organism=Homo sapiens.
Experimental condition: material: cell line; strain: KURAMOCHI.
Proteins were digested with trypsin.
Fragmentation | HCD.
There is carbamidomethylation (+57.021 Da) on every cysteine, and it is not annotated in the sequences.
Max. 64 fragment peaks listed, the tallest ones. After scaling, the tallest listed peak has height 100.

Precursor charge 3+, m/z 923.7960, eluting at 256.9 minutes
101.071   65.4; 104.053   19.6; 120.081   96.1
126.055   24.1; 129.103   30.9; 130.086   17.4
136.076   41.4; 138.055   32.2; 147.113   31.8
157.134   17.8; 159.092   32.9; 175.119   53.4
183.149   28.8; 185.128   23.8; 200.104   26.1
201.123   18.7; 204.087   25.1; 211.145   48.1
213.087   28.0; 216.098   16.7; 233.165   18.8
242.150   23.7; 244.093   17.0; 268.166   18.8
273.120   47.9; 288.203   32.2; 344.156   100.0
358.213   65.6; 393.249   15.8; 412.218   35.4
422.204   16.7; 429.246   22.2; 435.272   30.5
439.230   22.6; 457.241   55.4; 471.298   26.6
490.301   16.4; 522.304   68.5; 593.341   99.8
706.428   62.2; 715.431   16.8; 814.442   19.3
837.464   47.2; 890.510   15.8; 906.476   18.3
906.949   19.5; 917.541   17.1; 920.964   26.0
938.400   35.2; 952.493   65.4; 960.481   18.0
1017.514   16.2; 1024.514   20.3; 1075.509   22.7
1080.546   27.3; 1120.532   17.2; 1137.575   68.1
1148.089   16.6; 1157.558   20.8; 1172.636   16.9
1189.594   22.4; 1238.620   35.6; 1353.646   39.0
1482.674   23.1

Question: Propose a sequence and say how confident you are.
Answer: GSQALPLFISCLEDTGQDMLASFLR (0.99)

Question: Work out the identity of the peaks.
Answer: 101.071: imm. Q, 104.053: imm. M, 120.081: imm. F, 157.134: internal AL-28, 175.119: y1, 183.149: internal LP-28, 185.128: internal AL, 200.104: internal QA, 201.123: internal IS, 211.145: internal LP, 216.098: internal SQ, 244.093: internal QD, 273.120: b3, 288.203: y2, 344.156: b4, 358.213: internal PLF, 429.246: a5, 435.272: y3, 439.230: b5-18, 457.241: b5, 471.298: internal LPLF, 522.304: y4, 593.341: y5, 706.428: y6, 814.442: b8, 837.464: y7, 952.493: y8, 1080.546: y9, 1137.575: y10, 1157.558: b11-17, 1238.620: y11, 1353.646: y12

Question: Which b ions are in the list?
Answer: b3, b4, b5 and b8.

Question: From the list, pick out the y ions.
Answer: y1, y2, y3, y4, y5, y6, y7, y8, y9, y10, y11 and y12.

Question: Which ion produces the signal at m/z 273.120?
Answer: The ion observed at m/z 273.120 is b3. It represents the first 3 residues (GSQ), charge 1+.